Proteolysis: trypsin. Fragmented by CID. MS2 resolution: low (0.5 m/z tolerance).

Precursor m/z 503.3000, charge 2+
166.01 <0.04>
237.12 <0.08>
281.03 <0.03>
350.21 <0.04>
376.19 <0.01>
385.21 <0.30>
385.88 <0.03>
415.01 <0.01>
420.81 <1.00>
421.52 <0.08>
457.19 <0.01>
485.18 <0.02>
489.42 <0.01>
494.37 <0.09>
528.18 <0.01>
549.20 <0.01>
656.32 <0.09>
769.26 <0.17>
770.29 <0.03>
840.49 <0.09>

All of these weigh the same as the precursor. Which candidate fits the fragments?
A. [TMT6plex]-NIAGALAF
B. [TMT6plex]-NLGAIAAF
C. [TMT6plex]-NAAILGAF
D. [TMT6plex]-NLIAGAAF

A
A count of matched b and y ions gives 10 for A, 7 for B, 5 for C and 6 for D.

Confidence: 0.99
Fragment ions: y1+ 166.01, y2+ 237.12, y3+ 350.21, y4+ 420.81, b2+ 457.19, b3+ 528.18, b5+ 656.32, b6+ 769.26, b7+ 840.49, prec-H2O++ 494.37, b6+ isotope 770.29